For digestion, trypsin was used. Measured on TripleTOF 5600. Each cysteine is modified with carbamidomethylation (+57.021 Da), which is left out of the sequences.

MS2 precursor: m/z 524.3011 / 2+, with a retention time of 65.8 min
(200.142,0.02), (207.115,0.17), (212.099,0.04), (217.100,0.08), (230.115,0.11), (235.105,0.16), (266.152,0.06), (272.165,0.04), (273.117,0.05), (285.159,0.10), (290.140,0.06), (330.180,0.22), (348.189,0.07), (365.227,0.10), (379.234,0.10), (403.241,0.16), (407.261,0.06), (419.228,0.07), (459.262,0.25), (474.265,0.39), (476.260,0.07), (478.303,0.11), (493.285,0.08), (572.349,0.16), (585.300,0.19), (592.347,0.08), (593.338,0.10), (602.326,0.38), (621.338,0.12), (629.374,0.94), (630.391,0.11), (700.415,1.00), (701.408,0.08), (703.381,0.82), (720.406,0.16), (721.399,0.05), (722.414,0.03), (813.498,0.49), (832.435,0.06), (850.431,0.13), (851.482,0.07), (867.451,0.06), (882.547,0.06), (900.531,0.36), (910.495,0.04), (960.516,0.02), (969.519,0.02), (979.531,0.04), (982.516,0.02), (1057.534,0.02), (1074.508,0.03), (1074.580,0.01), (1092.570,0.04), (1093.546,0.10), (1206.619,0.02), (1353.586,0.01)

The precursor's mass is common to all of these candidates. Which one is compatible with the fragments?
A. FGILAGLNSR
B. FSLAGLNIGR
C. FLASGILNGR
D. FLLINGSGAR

B
b and y ions matched to peaks: 1 for A, 10 for B, 5 for C and 1 for D.

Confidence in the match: secure, 99%
Peaks accounted for: 459.262 y4+ | 572.349 y5+ | 629.374 y6+ | 700.415 y7+ | 813.498 y8+ | 900.531 y9+ | 235.105 b2+ | 348.189 b3+ | 419.228 b4+ | 703.381 b7+ | 217.100 b2-H2O+ | 330.180 b3-H2O+ | 207.115 a2+